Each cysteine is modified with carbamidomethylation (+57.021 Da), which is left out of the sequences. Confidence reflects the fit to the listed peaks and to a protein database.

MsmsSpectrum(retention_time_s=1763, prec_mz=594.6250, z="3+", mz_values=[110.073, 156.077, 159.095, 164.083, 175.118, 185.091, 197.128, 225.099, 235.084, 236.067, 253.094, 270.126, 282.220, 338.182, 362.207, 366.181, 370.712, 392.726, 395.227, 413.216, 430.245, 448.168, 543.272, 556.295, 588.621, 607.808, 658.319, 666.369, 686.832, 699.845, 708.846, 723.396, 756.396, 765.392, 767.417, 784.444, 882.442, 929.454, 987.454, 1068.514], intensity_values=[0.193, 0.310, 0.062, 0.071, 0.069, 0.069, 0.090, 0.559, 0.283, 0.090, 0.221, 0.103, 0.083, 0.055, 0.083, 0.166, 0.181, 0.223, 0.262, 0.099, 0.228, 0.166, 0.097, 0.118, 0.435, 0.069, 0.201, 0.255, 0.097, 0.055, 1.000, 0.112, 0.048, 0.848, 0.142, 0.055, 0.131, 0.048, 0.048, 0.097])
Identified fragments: 175.118: y1+ +R, 430.245: y4+ +PSA, 784.444: y7+ +TPR, 392.726: y7++, 543.272: y9++ +WD, 607.808: y10++ +E, 658.319: y11++ +T, 708.846: y12++ +T, 765.392: y13++ +I, 253.094: b2+ +N[Deamidated]H, 366.181: b3+ +I, 413.216: y4-NH3+, 666.369: y6-NH3+, 767.417: y7-NH3+, 882.442: y8-NH3+, 1068.514: y9-NH3+, 699.845: y12-H2O++, 756.396: y13-H2O++, 235.084: b2-H2O+, 236.067: b2-NH3+, 225.099: a2+, 338.182: a3+, 588.621: precursor-H2O+++, 185.091: internal-PS, 110.073: immonium H, 159.095: immonium W
Plausible peptides:
  N[Deamidated]HITTEWDTPRPSAR (98%)
PTMs: deamidation on N1; Elemental formula: C76H116N24O26; Explained intensity: 76%; Precursor neutral mass: 1780.853 Da

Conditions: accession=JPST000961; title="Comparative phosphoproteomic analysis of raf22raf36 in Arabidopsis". Source organism: Arabidopsis thaliana. Proteolysis was carried out with trypsin. Instrument used: TripleTOF 5600.